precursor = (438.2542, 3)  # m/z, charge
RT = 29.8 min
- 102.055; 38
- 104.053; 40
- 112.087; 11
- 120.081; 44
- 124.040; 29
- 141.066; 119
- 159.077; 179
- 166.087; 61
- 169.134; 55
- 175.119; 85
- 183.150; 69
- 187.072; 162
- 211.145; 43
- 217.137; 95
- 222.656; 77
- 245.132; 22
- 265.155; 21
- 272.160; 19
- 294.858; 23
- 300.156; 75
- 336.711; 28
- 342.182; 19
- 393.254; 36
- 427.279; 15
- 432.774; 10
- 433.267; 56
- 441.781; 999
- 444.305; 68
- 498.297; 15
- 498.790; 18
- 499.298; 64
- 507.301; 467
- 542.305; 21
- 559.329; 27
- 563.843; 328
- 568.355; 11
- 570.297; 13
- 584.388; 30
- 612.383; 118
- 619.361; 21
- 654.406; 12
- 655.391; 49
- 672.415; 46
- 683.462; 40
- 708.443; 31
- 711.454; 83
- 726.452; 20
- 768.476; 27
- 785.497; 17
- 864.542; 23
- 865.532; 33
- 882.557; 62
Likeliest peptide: GEIMPIIDLRR - firm, 99%
Formula: C57H101N17O16S; Theoretical neutral mass: 1311.7333 Da; Matched intensity: 82%; Source protein: Chemotaxis protein CheW (cheW, Q6LYR3); Protein's organism: Methanococcus maripaludis; Order not fixed by the main ion series: G1-E2, L9-R10
Explained peaks: y7^2+ at 441.781, y8^2+ at 507.301, y9^2+ at 563.843, a2 at 159.077, b2 at 187.072, internal-IM-CO at 217.137, y1 at 175.119, y3^2+ at 222.656, b3 at 300.156, internal-PI-CO at 183.150, y3 at 444.305, y7 at 882.557, y7-NH3^2+ at 433.267, y5-NH3 at 655.391, y5 at 672.415, internal-PI at 211.145, immonium M at 104.053, immonium E at 102.055, y6^2+ at 393.254, y7-NH3 at 865.532, internal-PIIDLR at 708.443, y5^2+ at 336.711, y6-NH3 at 768.476, y4 at 559.329, y7-H2O at 864.542, internal-IM at 245.132, y10-H2O^2+ at 619.361, y4-NH3 at 542.305, a3 at 272.160, y8-NH3^2+ at 498.790, y6 at 785.497, y8-H2O^2+ at 498.297, y3-NH3 at 427.279, y5-H2O at 654.406, immonium R-NH3 at 112.087, y7-H2O^2+ at 432.774

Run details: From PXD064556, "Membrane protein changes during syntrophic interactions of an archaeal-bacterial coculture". Species in the dataset: Nitratidesulfovibrio vulgaris str. Hildenborough and Methanococcus maripaludis S2. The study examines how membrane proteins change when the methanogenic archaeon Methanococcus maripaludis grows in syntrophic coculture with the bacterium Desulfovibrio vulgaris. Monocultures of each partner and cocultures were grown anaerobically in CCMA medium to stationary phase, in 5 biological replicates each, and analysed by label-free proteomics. Sample conditions: treatment: monoculture; material: whole cells; medium: CCMA medium, anaerobic, 37 °C; time: stationary phase. For digestion, trypsin was used. Precursors were fragmented using HCD; instrument: Orbitrap Exploris 480.